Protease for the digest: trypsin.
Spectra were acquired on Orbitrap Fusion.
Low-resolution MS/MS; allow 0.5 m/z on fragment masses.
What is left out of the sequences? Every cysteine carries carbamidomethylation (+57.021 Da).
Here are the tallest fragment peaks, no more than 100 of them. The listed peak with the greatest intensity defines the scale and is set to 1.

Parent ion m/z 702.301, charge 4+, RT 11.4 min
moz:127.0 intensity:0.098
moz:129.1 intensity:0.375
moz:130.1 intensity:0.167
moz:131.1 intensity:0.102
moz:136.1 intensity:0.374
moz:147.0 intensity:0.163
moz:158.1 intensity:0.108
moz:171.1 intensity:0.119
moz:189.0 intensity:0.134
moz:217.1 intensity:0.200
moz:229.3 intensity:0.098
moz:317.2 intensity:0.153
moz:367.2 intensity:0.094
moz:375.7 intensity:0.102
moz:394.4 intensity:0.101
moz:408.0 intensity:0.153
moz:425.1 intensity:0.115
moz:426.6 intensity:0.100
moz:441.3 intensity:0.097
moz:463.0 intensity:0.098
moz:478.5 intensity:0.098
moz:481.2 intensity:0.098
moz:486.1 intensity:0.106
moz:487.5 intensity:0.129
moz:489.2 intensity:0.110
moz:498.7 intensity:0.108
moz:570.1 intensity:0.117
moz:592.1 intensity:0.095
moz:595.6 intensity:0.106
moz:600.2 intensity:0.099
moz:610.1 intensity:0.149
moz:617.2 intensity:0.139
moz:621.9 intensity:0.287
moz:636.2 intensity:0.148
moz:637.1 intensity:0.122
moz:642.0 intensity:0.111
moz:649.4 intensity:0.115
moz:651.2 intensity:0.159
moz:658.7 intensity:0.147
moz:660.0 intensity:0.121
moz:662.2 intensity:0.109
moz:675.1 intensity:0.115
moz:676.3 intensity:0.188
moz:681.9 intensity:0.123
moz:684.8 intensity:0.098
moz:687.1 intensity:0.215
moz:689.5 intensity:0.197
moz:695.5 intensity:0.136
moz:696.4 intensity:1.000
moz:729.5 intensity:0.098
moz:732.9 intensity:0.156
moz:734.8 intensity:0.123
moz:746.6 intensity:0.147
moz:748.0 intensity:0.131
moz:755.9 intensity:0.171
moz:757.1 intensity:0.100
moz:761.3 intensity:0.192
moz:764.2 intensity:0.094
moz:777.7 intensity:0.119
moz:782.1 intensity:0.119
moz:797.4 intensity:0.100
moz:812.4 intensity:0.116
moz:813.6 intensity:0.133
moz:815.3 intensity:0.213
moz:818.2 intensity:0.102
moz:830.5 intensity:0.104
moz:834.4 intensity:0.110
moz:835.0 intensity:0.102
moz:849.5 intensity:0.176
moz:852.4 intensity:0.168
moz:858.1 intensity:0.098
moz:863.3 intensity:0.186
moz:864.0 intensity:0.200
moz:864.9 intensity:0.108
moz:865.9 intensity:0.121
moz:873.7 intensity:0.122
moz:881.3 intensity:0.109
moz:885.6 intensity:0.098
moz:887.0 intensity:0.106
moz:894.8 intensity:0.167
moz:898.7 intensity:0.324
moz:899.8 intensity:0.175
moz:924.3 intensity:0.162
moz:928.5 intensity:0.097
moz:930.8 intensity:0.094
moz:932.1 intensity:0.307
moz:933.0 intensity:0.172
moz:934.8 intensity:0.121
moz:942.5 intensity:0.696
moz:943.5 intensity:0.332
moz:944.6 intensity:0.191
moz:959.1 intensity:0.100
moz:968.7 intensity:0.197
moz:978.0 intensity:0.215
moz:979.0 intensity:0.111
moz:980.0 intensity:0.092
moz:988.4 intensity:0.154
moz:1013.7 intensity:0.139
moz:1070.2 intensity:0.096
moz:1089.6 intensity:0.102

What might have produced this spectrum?
TDYTEGNAASATNTNTHETCNKYDK [99%]

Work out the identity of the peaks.
- 129.1: y1-H2O
- 136.1: imm(Y)
- 147.0: y1
- 189.0: a2
- 217.1: b2
- 425.1: y3
- 481.2: b4
- 610.1: b5
- 755.9: y12²⁺
- 834.4: b8-H2O
- 852.4: b8
- 898.7: y15²⁺
- 928.5: y7
- 942.5: y16²⁺
- 978.0: y17²⁺
- 1013.7: y18²⁺

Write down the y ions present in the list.
y1, y3, y7, y12, y15, y16, y17 and y18.

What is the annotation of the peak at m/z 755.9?
That peak, m/z 755.9, is y12²⁺: the last 12 residues (TNTHETCNKYDK), charge 2+.